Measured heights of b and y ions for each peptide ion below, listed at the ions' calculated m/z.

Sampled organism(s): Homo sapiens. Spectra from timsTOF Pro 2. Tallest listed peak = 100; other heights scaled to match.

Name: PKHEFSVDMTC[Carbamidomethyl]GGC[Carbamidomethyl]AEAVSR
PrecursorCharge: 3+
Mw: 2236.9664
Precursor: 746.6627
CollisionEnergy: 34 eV
m/z,Rel. Int.,label
1332.5712,24,b11+
1172.5405,30,b10+
1167.4882,32,y11+
1071.4928,8,b9+
1066.4404,31,y10+
988.9186,27,b18++
940.4523,12,b8+
939.3844,27,b17++
906.4098,59,y9+
903.8658,27,b16++
849.3883,27,y8+
825.4254,20,b7+
803.8260,41,b14++
792.3669,26,y7+
726.3569,27,b6+
723.8107,37,b13++
666.7892,100,b11++
649.7679,37,y12++
639.3250,19,b5+
632.3362,46,y6+
586.7739,65,b10++
584.2477,22,y11++
561.2991,24,y5+
536.2501,33,b9++
533.7239,64,y10++
470.7298,31,b8++
453.7085,45,y9++
432.2565,30,y4+
396.6871,63,y7++
262.1510,35,y2+
END

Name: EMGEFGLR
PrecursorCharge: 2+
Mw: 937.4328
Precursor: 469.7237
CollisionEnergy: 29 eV
m/z,Rel. Int.,label
809.3975,19,y7+
678.3569,77,y6+
621.3355,42,y5+
492.2929,100,y4+
345.2245,27,y3+
288.2030,29,y2+
END

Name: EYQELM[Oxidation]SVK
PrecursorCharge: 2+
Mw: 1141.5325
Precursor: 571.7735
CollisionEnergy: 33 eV
m/z,Rel. Int.,label
1013.4972,26,y8+
850.4339,46,y7+
722.3753,51,y6+
593.3327,60,y5+
550.2144,22,b4+
480.2487,34,y4+
333.2133,100,y3+
END

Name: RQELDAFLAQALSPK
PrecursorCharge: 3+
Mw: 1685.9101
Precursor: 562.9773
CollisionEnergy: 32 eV
m/z,Rel. Int.,label
1044.5472,43,b9+
974.5670,13,y9+
973.5101,15,b8+
860.4261,57,b7+
827.4985,55,y8+
714.4145,68,y7+
713.3577,100,b6+
643.3774,44,y6+
642.3206,77,b5+
622.3251,50,b11++
515.3188,29,y5+
487.2587,59,b8++
414.2529,3,y8++
414.2096,37,b3+
357.7109,33,y7++
357.1825,50,b6++
331.1976,18,y3+
285.1670,51,b2+
END

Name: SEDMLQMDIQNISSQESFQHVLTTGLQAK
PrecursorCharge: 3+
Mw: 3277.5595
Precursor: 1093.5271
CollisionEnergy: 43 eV
m/z,Rel. Int.,label
1418.6290,32,b12+
1408.7159,48,y25++
1352.1740,37,y24++
1288.1447,60,y23++
1222.6244,48,y22++
1191.5021,41,b10+
1165.1110,82,y21++
1108.5690,39,y20++
1063.4435,29,b9+
1044.5397,54,y19++
987.5182,54,y18++
950.3594,28,b8+
930.9761,100,y17++
887.4601,51,y16++
835.3325,53,b7+
831.4935,31,y8+
779.9149,61,y14++
718.4094,38,y7+
704.2920,29,b6+
671.8775,43,y12++
617.3617,74,y6+
576.2334,73,b5+
516.3140,31,y5+
463.1493,43,b4+
332.1088,35,b3+
217.0819,34,b2+
END

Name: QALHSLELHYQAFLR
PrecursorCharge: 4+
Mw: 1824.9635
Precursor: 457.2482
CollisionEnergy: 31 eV
m/z,Rel. Int.,label
1376.7321,28,y11+
1176.6160,25,y9+
1047.5735,18,y8+
934.4894,28,y7+
892.4887,47,b8+
849.4597,45,y14++
826.4332,19,b14++
797.4305,93,y6+
779.4046,30,b7+
757.3992,50,y12++
688.8697,43,y11++
650.3621,33,b6+
645.3537,20,y10++
634.3671,89,y5+
596.8091,46,b10++
537.2780,24,b5+
524.2903,79,y8++
515.2775,22,b9++
506.3085,26,y4+
467.7483,100,y7++
435.2714,18,y3+
313.1870,25,b3+
288.2030,13,y2+
END

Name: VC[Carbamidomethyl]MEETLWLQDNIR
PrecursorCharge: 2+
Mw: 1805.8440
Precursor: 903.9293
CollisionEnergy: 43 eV
m/z,Rel. Int.,label
1547.7522,26,y12+
1416.7118,12,y11+
1287.6692,14,y10+
1162.5271,21,b9+
1158.6266,53,y9+
1057.5789,45,y8+
1049.4431,24,b8+
944.4948,72,y7+
863.3638,23,b7+
758.4155,100,y6+
750.2797,28,b6+
649.2320,65,b5+
645.3315,32,y5+
520.1894,41,b4+
517.2729,41,y4+
402.2459,19,y3+
391.1468,38,b3+
288.2030,37,y2+
260.1064,38,b2+
END

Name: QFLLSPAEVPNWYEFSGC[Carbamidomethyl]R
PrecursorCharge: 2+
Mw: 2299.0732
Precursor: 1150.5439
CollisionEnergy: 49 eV
m/z,Rel. Int.,label
1414.6208,22,y11+
1315.5525,43,y10+
1196.6310,26,b11+
1104.4568,57,y8+
985.5353,53,b9+
918.3774,28,y7+
886.4669,29,b8+
755.3141,41,y6+
686.3872,18,b6+
626.2715,26,y5+
589.3344,100,b5+
502.3024,53,b4+
389.2183,46,b3+
276.1343,29,b2+
END

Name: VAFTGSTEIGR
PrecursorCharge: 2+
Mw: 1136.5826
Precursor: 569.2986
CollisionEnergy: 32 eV
m/z,Rel. Int.,label
1038.5215,34,y10+
967.4843,86,y9+
820.4159,46,y8+
793.3727,21,b8+
719.3682,100,y7+
664.3301,39,b7+
662.3468,55,y6+
575.3148,58,y5+
474.2671,66,y4+
419.2289,65,b4+
END

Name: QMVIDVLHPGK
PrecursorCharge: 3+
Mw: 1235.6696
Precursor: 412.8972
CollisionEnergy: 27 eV
m/z,Rel. Int.,label
977.5778,8,y9+
878.5094,17,y8+
799.4382,5,b7+
765.4254,100,y7+
686.3542,7,b6+
650.3984,35,y6+
587.2858,11,b5+
554.8128,9,y10++
551.3300,52,y5+
545.7893,13,b10++
489.2926,13,y9++
472.2588,6,b4+
468.7522,9,b8++
439.7584,13,y8++
438.2459,7,y4+
383.2163,35,y7++
359.1747,7,b3+
325.7029,9,y6++
301.1870,39,y3+
260.1064,14,b2+
219.6266,11,y4++
204.1343,12,y2+
END

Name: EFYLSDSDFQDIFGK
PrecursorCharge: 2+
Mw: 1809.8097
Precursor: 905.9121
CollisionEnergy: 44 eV
m/z,Rel. Int.,label
1534.7061,35,y13+
1371.6427,14,y12+
1347.5376,31,b11+
1258.5586,74,y11+
1171.5266,30,y10+
1056.4996,40,y9+
969.4677,46,y8+
854.4407,71,y7+
842.3567,39,b7+
707.3723,17,y6+
640.2977,89,b5+
579.3137,67,y5+
553.2657,43,b4+
440.1816,48,b3+
351.2027,100,y3+
277.1183,89,b2+
END

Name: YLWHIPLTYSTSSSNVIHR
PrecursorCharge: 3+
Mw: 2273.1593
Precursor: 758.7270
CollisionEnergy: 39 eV
m/z,Rel. Int.,label
1561.7969,5,y14+
1375.7045,9,b11+
1351.6600,59,y12+
1274.6569,20,b10+
1250.6124,27,y11+
1187.6248,19,b9+
1087.5491,75,y10+
1056.0553,24,y18++
1050.5311,32,b18++
1024.5615,33,b8+
1000.5170,42,y9+
999.5132,28,y17++
982.0016,33,b17++
925.4596,19,b16++
923.5138,25,b7+
906.4736,28,y16++
899.4694,30,y8+
837.9441,49,y15++
812.4373,100,y7+
810.4297,9,b6+
781.4021,74,y14++
775.3879,28,b13++
725.4053,20,y6+
713.3770,24,b5+
676.3337,47,y12++
638.3733,37,y5+
637.8320,30,b10++
625.8098,36,y11++
600.2929,35,b4+
594.3160,57,b9++
544.2782,37,y10++
524.3303,32,y4+
512.7844,47,b8++
500.7621,44,y9++
463.2340,32,b3+
450.2383,55,y8++
425.2619,58,y3+
406.7223,40,y7++
405.7185,62,b6++
363.2063,45,y6++
312.1779,70,y2+
277.1547,45,b2+
END

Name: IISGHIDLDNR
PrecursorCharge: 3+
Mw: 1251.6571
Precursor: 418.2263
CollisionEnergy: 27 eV
m/z,Rel. Int.,label
1026.4963,17,y9+
939.4643,5,y8+
882.4428,11,y7+
745.3839,100,y6+
736.3988,13,b7+
632.2998,38,y5+
570.2938,45,y10++
517.2729,41,y4+
513.7518,72,y9++
508.2878,20,b5+
482.7585,33,b9++
470.2358,21,y8++
441.7250,59,y7++
404.1888,30,y3+
289.1619,7,y2+
END